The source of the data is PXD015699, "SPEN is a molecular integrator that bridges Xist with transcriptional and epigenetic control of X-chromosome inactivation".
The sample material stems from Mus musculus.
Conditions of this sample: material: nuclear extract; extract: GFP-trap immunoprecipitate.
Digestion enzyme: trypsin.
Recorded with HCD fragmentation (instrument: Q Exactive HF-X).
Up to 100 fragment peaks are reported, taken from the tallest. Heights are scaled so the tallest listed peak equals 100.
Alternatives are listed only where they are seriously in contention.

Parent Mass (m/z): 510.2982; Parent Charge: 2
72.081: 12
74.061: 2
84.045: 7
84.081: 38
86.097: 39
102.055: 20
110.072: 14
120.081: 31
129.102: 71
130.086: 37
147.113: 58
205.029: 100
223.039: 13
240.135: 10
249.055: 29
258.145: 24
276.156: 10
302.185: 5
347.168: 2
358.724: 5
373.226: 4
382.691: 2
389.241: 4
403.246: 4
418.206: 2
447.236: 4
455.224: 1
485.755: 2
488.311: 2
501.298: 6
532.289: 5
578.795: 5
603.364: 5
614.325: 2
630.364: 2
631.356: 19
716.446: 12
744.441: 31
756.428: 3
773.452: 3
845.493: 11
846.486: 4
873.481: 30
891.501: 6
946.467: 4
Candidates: {"FVREVLEK": "secure"}
PTMs: none
Formula: C47H78N12O13
Intensity explained: 69%
Bonds covered: 6 of 7
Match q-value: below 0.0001
Taxon: Mus musculus
Precursor neutral mass: 1018.582 Da
Residues the ladder does not order: F1-V2
Ions assigned:
147.113: y1
276.156: y2
389.241: y3
488.311: y4
773.452: y6
403.246: b3
532.289: b4
631.356: b5
744.441: b6
873.481: b7
129.102: y1-H2O
130.086: y1-NH3
258.145: y2-H2O
756.428: y6-NH3
614.325: b5-NH3
603.364: a5
716.446: a6
845.493: a7
501.298: p-H2O++
72.081: V immonium
84.045: E-H2O immonium
84.081: K-NH3 immonium
86.097: L/I immonium
102.055: E immonium
120.081: F immonium